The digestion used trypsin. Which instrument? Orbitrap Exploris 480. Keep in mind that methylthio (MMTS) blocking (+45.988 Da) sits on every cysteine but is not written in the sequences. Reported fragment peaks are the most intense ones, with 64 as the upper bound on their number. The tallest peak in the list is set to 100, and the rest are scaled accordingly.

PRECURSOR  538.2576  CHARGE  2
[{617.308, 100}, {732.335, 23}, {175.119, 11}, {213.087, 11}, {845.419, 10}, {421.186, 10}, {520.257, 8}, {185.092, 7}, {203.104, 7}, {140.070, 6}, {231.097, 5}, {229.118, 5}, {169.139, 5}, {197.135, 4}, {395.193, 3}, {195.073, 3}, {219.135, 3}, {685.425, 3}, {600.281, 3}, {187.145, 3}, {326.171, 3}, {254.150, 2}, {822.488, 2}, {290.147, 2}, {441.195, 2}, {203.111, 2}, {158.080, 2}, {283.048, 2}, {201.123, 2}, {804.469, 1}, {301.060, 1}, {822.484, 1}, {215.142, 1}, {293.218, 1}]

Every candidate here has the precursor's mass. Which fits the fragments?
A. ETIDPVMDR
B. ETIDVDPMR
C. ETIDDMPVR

Candidate A, ETIDPVMDR.

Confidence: very strong
Fragment assignments: 175.119 y1, 201.123 int ID-CO, 203.104 a2, 213.087 b2-H2O, 229.118 int ID, 231.097 b2, 290.147 y2, 326.171 b3-H2O, 421.186 y3, 441.195 b4-H2O, 520.257 y4, 600.281 y5-NH3, 617.308 y5, 732.335 y6, 845.419 y7